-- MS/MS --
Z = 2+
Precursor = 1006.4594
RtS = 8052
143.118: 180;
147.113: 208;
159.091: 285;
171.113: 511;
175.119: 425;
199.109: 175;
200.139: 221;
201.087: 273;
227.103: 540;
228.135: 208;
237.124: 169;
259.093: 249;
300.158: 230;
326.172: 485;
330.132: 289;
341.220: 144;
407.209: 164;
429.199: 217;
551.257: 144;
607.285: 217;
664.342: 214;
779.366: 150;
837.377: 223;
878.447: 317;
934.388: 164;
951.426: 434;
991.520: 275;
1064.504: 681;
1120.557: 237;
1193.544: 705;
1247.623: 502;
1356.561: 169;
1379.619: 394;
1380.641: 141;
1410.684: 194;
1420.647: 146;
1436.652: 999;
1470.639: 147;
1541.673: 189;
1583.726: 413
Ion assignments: y1 at 175.12; y3 at 407.21; y5 at 607.29; y7 at 837.38; y8 at 951.43; y9 at 1064.50; y10 at 1193.54; y11 at 1379.62; y12 at 1436.65; y13 at 1583.73; b2 at 171.11; b3 at 300.16; b4 at 429.20; y8-NH3 at 934.39; a2 at 143.12; internal LN-CO at 200.14; internal AE at 201.09; internal LN at 228.14; internal EE at 259.09; internal AEE at 330.13; immonium W at 159.09
Peptide: VAEEFGWELNTEAETMR - firm, 99%
Matched intensity: 62%
Backbone bonds with an ion: 12 of 16
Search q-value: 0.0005
Protein: NADPH--cytochrome P450 reductase (emb-8, Q09590)
Position in protein: 220-236
Protein's organism: Caenorhabditis elegans
Neutral mass: 2010.904 Da

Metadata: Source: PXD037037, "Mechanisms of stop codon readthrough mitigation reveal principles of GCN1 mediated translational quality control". Species in the dataset: Caenorhabditis elegans and Homo sapiens. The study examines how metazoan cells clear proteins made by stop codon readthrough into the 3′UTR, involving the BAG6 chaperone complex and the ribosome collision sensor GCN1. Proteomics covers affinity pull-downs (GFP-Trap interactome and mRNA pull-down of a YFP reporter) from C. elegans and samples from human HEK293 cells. Protease for the digest: trypsin. Data were collected with HCD fragmentation on Q Exactive HF.